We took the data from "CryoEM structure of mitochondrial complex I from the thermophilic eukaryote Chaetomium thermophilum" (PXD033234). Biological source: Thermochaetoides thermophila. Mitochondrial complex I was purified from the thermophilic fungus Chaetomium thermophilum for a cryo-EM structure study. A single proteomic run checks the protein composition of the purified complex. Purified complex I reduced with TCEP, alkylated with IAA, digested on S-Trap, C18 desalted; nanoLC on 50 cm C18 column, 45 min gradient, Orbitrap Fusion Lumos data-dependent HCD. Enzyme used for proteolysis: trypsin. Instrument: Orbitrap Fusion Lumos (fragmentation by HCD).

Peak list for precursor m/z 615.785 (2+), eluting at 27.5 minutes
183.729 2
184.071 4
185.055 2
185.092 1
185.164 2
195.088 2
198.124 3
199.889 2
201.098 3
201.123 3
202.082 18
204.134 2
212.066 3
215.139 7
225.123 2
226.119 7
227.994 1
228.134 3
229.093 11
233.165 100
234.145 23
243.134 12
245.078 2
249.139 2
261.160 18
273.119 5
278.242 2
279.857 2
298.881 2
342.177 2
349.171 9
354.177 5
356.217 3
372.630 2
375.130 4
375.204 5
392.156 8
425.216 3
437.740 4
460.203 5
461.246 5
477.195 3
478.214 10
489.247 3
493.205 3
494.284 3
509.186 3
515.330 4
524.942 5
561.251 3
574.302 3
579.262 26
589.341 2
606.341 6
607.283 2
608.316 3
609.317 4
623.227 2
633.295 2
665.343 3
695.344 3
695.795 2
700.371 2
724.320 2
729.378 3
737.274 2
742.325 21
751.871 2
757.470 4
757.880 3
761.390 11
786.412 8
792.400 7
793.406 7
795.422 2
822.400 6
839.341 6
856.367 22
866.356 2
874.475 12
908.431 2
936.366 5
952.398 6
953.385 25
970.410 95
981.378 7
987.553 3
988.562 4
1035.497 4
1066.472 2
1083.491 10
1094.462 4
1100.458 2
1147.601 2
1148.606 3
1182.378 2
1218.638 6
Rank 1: FINNYTEDSK
Confidence: near certain, 99%
PTMs: none; Formula: C54H79N13O20; Theoretical neutral mass: 1229.5564 Da; Protein's organism: Chaetomium thermophilum; Observed mass: 1229.555 Da
Assigned peaks: {"233.17": "a2", "970.41": "y8", "579.26": "y5", "953.39": "y8-NH3", "234.15": "y2", "856.37": "y7", "742.33": "y6", "261.16": "b2", "229.09": "int NN", "1083.49": "y9", "478.21": "y4", "349.17": "y3", "392.16": "int NNY", "839.34": "y7-NH3", "952.40": "y8-H2O", "460.20": "y4-H2O", "375.20": "b3", "228.13": "int IN", "477.20": "y8-NH3++", "493.21": "int NNYT", "201.10": "int NN-CO", "561.25": "y5-H2O", "509.19": "int YTED", "489.25": "b4", "1066.47": "y9-NH3", "724.32": "y6-H2O", "342.18": "int INN", "245.08": "int ED"}